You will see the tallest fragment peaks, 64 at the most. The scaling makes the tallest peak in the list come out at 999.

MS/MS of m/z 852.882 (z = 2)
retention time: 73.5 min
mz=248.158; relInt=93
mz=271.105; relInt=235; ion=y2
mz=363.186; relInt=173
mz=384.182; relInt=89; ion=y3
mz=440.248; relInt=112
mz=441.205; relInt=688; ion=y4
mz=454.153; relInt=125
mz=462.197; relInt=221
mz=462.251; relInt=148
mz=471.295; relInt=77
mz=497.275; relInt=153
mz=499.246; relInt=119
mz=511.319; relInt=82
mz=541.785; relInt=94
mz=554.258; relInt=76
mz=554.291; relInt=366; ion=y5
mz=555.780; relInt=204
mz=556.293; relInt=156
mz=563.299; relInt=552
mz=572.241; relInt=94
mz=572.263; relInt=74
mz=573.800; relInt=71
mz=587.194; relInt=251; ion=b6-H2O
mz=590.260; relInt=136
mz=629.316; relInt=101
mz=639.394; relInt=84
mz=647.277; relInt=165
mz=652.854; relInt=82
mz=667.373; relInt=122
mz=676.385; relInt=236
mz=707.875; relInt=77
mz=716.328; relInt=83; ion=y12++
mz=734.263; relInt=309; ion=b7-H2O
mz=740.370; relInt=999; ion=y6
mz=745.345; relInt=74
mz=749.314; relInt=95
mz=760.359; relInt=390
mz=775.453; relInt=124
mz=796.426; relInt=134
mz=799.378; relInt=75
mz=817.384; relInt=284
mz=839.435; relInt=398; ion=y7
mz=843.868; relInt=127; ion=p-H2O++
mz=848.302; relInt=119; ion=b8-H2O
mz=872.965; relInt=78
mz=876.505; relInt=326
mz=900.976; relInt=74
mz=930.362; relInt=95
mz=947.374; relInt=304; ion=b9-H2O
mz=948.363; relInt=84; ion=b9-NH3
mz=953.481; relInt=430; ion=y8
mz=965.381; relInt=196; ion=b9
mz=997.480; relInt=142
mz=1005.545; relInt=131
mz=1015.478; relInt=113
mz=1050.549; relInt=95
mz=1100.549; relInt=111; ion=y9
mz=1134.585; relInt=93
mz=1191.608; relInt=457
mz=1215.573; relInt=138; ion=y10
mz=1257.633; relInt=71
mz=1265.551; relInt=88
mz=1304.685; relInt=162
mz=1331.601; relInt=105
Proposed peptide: ESGTDDFNVWIGLHD (99%)
Chemical formula: C75H105N19O27 | Intensity explained: 42% | Backbone bonds with an ion: 10 of 14 | From protein: Lithostathine-1-alpha (REG1A, P05451) | Protein's organism: Homo sapiens | Termini: one end was not made by the enzyme | Residues the ladder does not order: E1-G3, T4-D5, H14-D15

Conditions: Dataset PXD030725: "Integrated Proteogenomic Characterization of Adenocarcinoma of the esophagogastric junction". Species of origin: Homo sapiens. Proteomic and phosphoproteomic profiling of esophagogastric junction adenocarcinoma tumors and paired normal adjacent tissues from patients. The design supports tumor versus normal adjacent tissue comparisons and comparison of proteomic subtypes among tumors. The sample: material: esophagogastric junction tissue. The digest was prepared with trypsin. Acquired on autoflex.